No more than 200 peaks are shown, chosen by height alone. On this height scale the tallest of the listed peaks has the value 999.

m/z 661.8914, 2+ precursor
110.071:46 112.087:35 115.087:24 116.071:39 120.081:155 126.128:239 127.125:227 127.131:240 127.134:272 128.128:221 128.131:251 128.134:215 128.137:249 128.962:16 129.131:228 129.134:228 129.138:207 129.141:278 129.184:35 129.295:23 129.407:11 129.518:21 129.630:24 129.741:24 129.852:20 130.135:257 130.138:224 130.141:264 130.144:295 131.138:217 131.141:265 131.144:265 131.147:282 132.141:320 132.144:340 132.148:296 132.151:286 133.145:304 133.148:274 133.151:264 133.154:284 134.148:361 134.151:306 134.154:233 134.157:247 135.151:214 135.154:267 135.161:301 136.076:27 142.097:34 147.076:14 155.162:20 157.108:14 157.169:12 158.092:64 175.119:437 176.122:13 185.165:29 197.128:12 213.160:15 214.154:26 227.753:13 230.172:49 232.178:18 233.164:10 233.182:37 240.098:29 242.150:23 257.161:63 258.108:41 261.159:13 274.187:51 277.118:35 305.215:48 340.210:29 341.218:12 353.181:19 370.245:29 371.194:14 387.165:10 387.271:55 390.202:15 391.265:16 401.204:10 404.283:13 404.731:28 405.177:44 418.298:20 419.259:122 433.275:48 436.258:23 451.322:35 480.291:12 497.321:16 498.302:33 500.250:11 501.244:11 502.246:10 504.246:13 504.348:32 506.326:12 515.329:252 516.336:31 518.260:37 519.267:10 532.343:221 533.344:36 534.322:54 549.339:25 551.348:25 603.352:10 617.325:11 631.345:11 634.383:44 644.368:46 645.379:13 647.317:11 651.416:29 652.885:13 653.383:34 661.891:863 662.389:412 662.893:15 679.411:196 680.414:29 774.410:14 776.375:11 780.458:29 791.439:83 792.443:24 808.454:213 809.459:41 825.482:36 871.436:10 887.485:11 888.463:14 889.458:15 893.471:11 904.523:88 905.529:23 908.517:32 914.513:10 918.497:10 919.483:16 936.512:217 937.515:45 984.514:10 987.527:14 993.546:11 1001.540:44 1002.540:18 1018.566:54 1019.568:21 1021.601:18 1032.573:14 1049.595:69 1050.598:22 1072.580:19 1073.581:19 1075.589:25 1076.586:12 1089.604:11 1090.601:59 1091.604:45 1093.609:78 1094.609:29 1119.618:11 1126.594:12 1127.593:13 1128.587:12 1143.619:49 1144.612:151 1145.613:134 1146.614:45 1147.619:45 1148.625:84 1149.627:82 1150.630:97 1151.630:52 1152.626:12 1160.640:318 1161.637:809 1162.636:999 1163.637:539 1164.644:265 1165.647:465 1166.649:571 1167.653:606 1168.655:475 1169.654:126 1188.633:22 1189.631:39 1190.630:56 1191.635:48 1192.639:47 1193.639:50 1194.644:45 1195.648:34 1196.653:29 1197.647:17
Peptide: (tmtpro)-NLFEQLVR
ID confidence: 99%
Modified residues: a TMTpro tag on the N-terminus
Elemental formula: C54[13C]7H100N14[15N]2O16
Calculated mass: 1321.7679 Da
Error: +0.3 ppm
Share of listed intensity explained: 63%
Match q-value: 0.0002
Neutral mass: 1321.768 Da
Order taken from the database: none
Ions assigned: 112.087: immonium R-NH3, 120.081: immonium F, 126.128: tag reporter, 127.125: tag reporter, 127.131: tag reporter, 127.134: tag reporter, 128.128: tag reporter, 128.131: tag reporter, 128.134: tag reporter, 128.137: tag reporter, 129.131: tag reporter, 129.134: tag reporter, 129.138: tag reporter, 129.141: tag reporter, 130.135: tag reporter, 130.138: tag reporter, 130.141: tag reporter, 130.144: tag reporter, 131.138: tag reporter, 131.141: tag reporter, 131.144: tag reporter, 131.147: tag reporter, 132.141: tag reporter, 132.144: tag reporter, 132.148: tag reporter, 132.151: tag reporter, 133.145: tag reporter, 133.148: tag reporter, 133.151: tag reporter, 133.154: tag reporter, 134.148: tag reporter, 134.151: tag reporter, 134.154: tag reporter, 134.157: tag reporter, 135.151: tag reporter, 135.154: tag reporter, 135.161: tag reporter, 157.108: y1-H2O, 158.092: y1-NH3, 175.119: y1, 176.122: y1 13C, 257.161: y2-NH3, 274.187: y2, 305.215: cleaved tag, 341.218: int. QLV, 353.181: int. EQL-H2O, 370.245: y3-NH3, 371.194: int. EQL, 387.165: int. FEQ-H2O, 387.271: y3, 390.202: int. LFE, 391.265: a1, 405.177: int. FEQ, 419.259: b1, 497.321: y4-H2O, 498.302: y4-NH3, 504.348: a2, 515.329: y4, 516.336: y4 13C, 518.260: int. LFEQ, 519.267: int. LFEQ 13C, 532.343: b2, 533.344: b2 13C, 644.368: y5, 651.416: a3, 652.885: parent-H2O(2+), 653.383: parent-NH3(2+), 661.891: parent(2+), 662.389: parent(2+) 13C, 662.893: parent(2+) 13C2, 679.411: b3, 680.414: b3 13C, 774.410: y6-NH3, 780.458: a4, 791.439: y6, 792.443: y6 13C, 808.454: b4, 809.459: b4 13C, 904.523: y7, 905.529: y7 13C, 908.517: a5, 918.497: b5-H2O, 919.483: b5-NH3, 936.512: b5, 937.515: b5 13C, 1021.601: a6, 1032.573: b6-NH3, 1049.595: b6, 1050.598: b6 13C

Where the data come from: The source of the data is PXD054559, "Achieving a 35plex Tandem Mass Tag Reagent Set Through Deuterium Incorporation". Derived from Homo sapiens. Conditions of this sample: material: cells. Proteins were proteolysed with trypsin. MS2 fragmentation method: HCD.